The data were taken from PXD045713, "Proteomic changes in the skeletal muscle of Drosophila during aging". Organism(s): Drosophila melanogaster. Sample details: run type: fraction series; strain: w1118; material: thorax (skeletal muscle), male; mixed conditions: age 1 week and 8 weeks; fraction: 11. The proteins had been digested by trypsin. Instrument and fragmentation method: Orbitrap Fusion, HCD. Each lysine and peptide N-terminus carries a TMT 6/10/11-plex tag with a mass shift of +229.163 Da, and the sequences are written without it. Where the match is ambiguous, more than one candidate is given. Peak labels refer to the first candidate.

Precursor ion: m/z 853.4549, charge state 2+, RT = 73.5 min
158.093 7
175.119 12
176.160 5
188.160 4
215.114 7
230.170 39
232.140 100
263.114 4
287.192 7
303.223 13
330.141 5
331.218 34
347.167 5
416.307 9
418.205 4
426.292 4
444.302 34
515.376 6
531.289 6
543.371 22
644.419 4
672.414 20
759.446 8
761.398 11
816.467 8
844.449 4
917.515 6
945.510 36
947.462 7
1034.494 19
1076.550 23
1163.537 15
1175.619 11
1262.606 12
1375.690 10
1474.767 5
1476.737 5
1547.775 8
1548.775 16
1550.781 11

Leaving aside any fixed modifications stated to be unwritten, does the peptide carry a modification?
None to report.

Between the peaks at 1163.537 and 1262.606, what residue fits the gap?
Observed difference: 99.069. Matching residue: valine (V). Residue mass: 99.068.

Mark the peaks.
158.093 y1-17
175.119 y1
215.114 y2-17
230.170 tag ion
232.140 y2
303.223 a1
330.141 y3-17
331.218 b1
347.167 y3
416.307 a2
418.205 y4
426.292 b2-18
444.302 b2
515.376 a3
531.289 y5
543.371 b3
644.419 a4
672.414 b4
759.446 b5
761.398 y7
816.467 b6
844.449 prec-18^2+
917.515 a7
945.510 b7
947.462 y9
1034.494 y10
1076.550 b8
1163.537 y11
1175.619 b9
1262.606 y12
1375.690 y13
1474.767 b12

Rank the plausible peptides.
TLVESGEMVLADGR
Confidence in the match: 99%
Other contenders: none

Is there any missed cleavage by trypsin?
Zero.

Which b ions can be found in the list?
b1, b2, b3, b4, b5, b6, b7, b8, b9 and b12.